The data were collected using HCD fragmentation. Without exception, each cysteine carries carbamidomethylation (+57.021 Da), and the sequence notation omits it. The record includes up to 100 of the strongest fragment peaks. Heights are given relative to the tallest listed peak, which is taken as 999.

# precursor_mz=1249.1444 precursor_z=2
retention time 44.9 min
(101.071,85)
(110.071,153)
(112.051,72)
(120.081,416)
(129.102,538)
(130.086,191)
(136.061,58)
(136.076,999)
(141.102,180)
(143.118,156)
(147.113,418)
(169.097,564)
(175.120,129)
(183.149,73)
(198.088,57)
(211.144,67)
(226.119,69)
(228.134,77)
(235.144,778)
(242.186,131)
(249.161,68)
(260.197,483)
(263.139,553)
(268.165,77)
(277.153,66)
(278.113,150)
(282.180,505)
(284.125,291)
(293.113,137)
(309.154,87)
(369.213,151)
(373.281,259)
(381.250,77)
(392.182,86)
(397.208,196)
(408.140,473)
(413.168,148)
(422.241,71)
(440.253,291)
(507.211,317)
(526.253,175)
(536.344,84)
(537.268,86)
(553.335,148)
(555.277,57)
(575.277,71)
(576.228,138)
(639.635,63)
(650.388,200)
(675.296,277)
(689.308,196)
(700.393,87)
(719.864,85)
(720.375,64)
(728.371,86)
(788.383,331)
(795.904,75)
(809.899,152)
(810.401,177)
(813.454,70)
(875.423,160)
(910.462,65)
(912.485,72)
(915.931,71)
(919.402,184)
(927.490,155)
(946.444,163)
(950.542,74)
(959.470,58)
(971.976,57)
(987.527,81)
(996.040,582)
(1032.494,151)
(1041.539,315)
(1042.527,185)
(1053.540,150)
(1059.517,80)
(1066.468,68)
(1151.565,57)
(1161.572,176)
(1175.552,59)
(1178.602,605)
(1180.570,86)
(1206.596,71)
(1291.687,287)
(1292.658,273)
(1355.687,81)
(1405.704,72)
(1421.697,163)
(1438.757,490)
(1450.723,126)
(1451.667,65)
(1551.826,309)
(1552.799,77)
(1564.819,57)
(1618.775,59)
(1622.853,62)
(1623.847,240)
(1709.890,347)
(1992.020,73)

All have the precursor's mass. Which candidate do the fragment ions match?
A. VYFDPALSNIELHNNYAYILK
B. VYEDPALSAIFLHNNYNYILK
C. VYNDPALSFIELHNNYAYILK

B, sequence VYEDPALSAIFLHNNYNYILK. Per candidate, the matched b and y ions number 5 for A, 26 for B and 5 for C.

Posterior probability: 99%
Marked peaks: 147.113 = y1, 260.197 = y2, 373.281 = y3, 536.344 = y4, 650.388 = y5, 813.454 = y6, 927.490 = y7, 1041.539 = y8, 1178.602 = y9, 1291.687 = y10, 1438.757 = y11, 719.864 = y11²⁺, 1551.826 = y12, 1622.853 = y13, 1709.890 = y14, 996.040 = y17²⁺, 1053.540 = y18²⁺, 263.139 = b2, 392.182 = b3, 507.211 = b4, 675.296 = b6, 788.383 = b7, 875.423 = b8, 946.444 = b9, 1059.517 = b10, 1206.596 = b11, 129.102 = y1-H2O, 130.086 = y1-NH3, 242.186 = y2-H2O, 910.462 = y7-NH3, 1161.572 = y9-NH3, 1421.697 = y11-NH3, 987.527 = y17-NH3²⁺, 1552.799 = b14-H2O, 915.931 = b16-NH3²⁺, 235.144 = a2, 141.102 = internal PA-CO, 169.097 = internal PA, 249.161 = internal YI-CO, 277.153 = internal YI, 278.113 = internal NY, 282.180 = internal PAL, 284.125 = internal DPA, 293.113 = internal YE, 369.213 = internal PALS, 397.208 = internal DPAL, 408.140 = internal YED, 413.168 = internal EDPA, 440.253 = internal PALSA, 553.335 = internal PALSAI, 110.071 = H immonium, 120.081 = F immonium, 136.076 = Y immonium